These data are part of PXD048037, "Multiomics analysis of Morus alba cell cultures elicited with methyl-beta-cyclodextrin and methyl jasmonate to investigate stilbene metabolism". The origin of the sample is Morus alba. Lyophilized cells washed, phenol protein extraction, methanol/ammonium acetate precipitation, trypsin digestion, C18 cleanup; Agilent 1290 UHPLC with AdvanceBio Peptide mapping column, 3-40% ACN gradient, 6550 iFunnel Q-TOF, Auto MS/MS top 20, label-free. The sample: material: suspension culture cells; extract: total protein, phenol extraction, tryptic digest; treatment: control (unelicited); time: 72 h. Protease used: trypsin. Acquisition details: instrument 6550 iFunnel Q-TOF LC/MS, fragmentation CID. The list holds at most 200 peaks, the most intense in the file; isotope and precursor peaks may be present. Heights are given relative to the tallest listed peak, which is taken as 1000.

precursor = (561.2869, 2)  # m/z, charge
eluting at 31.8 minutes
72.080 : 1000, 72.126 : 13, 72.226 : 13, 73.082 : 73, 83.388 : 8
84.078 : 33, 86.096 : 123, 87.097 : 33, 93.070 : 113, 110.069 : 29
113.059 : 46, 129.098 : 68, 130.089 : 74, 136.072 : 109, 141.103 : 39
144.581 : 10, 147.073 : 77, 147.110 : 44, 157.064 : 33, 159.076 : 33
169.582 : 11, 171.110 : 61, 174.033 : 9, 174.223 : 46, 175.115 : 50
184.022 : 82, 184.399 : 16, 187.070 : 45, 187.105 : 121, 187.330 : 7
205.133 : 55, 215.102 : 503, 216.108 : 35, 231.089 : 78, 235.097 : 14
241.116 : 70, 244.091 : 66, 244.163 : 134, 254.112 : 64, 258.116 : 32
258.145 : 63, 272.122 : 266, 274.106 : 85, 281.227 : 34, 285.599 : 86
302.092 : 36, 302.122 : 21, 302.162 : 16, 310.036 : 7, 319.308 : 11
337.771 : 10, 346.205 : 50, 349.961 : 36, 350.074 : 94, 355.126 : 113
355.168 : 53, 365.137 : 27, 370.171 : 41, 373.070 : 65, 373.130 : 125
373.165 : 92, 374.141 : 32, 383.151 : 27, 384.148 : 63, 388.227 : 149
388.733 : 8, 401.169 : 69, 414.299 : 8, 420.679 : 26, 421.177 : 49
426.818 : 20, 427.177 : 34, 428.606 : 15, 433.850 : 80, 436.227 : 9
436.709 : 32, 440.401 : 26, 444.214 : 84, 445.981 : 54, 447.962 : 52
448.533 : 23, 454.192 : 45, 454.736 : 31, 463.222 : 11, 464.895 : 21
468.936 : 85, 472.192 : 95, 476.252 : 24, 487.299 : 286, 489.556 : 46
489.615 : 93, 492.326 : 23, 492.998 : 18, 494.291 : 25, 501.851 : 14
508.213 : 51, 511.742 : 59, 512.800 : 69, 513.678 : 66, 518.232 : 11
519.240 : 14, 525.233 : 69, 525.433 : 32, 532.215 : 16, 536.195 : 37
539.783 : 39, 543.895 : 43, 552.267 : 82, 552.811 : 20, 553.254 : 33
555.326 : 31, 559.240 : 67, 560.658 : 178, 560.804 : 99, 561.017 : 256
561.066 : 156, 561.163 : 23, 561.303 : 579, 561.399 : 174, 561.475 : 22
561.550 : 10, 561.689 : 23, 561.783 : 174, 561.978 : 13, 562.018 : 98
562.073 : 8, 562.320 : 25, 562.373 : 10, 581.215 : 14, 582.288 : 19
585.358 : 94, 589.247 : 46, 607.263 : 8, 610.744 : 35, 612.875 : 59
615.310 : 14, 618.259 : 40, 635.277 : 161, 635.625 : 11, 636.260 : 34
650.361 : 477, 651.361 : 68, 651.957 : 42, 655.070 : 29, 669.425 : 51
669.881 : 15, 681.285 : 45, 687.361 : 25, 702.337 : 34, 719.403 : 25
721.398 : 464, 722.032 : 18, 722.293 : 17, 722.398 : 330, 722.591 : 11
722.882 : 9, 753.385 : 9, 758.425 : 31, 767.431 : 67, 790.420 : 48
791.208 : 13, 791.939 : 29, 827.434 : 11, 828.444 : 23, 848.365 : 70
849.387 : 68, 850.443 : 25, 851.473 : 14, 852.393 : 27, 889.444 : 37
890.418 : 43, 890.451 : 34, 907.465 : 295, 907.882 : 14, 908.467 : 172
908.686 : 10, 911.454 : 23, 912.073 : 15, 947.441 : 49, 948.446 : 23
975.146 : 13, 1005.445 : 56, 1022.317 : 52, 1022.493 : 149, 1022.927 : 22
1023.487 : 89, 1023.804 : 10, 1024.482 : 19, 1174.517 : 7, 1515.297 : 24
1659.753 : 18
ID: VDGEAYVNVR (confidence 99%)
Backbone bonds with an ion: 9 of 9
Protein: Activator of 90 kDa heat shock protein ATPase-1-like protein (L484_028032, W9SFX3)
Residues: 66-75
Precursor neutral mass: 1120.559 Da
Fragment ions: 72.08 (immonium V); 73.08 (immonium V isotope); 136.07 (immonium Y); 159.08 (int(GE-28)); 187.07 (int(GE)); 187.11 (a2); 215.10 (b2); 254.11 (b3-18); 272.12 (b3); 383.15 (b4-18); 388.23 (y3); 401.17 (b4); 454.19 (b5-18); 476.25 (int(YVNV)); 487.30 (y4); 511.74 (y9(2+)); 552.27 (precursor-18(2+)); 635.28 (b6); 650.36 (y5); 651.36 (y5 isotope); 721.40 (y6); 722.40 (y6 isotope); 848.37 (b8); 850.44 (y7); 889.44 (y8-18); 890.42 (y8-17); 890.45 (y8-18 isotope); 907.47 (y8); 908.47 (y8 isotope); 947.44 (b9); 948.45 (b9 isotope); 1005.45 (y9-17); 1022.49 (y9); 1023.49 (y9 isotope); 1024.48 (y9 2nd isotope)